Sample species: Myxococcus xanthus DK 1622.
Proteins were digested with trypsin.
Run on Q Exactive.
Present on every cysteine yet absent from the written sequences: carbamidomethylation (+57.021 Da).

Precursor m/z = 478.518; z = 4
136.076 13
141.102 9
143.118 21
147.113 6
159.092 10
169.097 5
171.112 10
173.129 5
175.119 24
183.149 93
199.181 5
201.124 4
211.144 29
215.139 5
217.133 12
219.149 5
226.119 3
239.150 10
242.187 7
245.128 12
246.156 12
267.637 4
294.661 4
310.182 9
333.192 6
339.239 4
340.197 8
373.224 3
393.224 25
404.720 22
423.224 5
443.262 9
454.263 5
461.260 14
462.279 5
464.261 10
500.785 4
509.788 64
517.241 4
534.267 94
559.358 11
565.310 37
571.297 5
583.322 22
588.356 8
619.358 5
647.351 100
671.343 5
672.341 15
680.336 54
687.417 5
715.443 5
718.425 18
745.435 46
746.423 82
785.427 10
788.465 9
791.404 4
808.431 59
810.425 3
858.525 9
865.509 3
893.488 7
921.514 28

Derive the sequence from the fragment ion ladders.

Precursor record: m/z 478.518 | charge 4+ | neutral mass 1910.043 Da.

Here is the y series, read from the C-terminus and starting from water plus a proton (19.018):
y1 175.119: +156.101 = R
y2 246.156: +71.037 = A
y3 393.224: +147.068 = F
y4 464.261: +71.037 = A
y5 565.310: +101.049 = T
y6 680.336: +115.026 = D
y7 808.431: +128.095 = K
y8 921.514: +113.083 = L/I
End of the y ladder to MH+: 989.54 = an unresolved gap

Here is the b series, read from the N-terminus and starting from a proton (1.007):
b(n) 534.267: +533.260 = an unresolved gap
b(n) 647.351: +113.084 = L/I
b(n) 746.423: +99.072 = V
b(n) 893.488: +147.065 = F

Across the two ladders, b 893.488 to the complement of y 921.514: 97.06 = P

Reading, N- to C-terminus: [gap 533.260]LVFPLKDTAFAR (unresolved stretches are given as masses). L stands for leucine or isoleucine, which have the same mass.

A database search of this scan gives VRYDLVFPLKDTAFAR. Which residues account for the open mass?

Gap 533.260 -> VRYD (533.260)
Calculated mass 1910.041 Da; observed 1910.043 Da.

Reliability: 0.99
Fragment matches: y1 (175.119) | y2 (246.156) | y3 (393.224) | y4 (464.261) | y5 (565.310) | y6 (680.336) | y7 (808.431) | y7++ (404.720) | y8 (921.514) | y8++ (461.260) | y9++ (509.788) | y9+++ (340.197) | y10++ (583.322) | b4 (534.267) | b4++ (267.637) | b5 (647.351) | b6 (746.423) | b7 (893.488) | y7-NH3 (791.404) | y9-H2O++ (500.785) | b2-NH3 (239.150) | b4-NH3 (517.241) | a5 (619.358) | a6 (718.425) | internal PL-CO (183.149) | internal PL (211.144) | internal FP-CO (217.133) | internal LK (242.187) | internal FP (245.128) | internal PLK (339.239) | internal PLKD (454.263) | imm(Y) (136.076)